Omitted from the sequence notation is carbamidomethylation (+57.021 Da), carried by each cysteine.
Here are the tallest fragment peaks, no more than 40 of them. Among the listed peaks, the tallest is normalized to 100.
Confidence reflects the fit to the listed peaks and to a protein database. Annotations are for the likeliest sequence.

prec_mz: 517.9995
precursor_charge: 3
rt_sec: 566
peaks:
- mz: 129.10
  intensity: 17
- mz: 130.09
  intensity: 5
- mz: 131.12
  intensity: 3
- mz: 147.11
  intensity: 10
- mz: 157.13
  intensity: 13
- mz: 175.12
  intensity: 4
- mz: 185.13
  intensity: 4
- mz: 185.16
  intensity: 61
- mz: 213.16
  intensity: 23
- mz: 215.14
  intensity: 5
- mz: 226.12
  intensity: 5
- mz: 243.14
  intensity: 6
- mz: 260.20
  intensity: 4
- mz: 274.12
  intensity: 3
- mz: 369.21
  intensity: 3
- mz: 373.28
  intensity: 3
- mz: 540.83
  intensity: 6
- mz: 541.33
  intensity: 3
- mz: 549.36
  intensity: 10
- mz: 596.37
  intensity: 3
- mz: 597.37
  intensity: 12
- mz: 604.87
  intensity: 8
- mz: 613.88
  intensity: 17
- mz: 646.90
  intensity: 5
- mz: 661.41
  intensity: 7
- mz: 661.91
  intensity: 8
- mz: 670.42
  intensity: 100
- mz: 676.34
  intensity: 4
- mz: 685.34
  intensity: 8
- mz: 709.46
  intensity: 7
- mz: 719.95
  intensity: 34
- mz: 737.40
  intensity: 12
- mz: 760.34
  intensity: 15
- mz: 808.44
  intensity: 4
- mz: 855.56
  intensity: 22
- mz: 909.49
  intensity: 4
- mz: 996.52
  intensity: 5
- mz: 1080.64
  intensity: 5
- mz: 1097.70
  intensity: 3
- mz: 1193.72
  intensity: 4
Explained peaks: 129.10 y1-H2O | 130.09 y1-NH3 | 147.11 y1 | 185.16 a2 | 213.16 b2 | 260.20 y2 | 373.28 y3 | 549.36 y9²⁺ | 596.37 int PKKEL | 604.87 y10-H2O²⁺ | 613.88 y10²⁺ | 646.90 b11²⁺ | 661.41 y11-H2O²⁺ | 661.91 y11-NH3²⁺ | 670.42 y11²⁺ | 709.46 int PKKELI | 719.95 y12²⁺ | 855.56 y7 | 1097.70 y9
Peptide candidates: {"IVIENKPKKELIK": "99%"}
Mods: none
Molecular formula: C72H130N18O19
Intensity explained: 73%
Cleavages seen: 8 of 12
Protein: DNA topoisomerase 2-alpha (Top2a, Q01320)
Neutral mass: 1550.977 Da

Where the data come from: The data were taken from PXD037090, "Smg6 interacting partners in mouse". Species of origin: Mus musculus. Recorded for this sample: material: chromatoid body from testis; genotype: control (Smg6 floxed, Ngn3-Cre negative); extract: DDX4 immunoprecipitation (chromatoid body isolation). Digestion was done with trypsin. Fragmentation was carried out by HCD, with LTQ Orbitrap Elite as the instrument.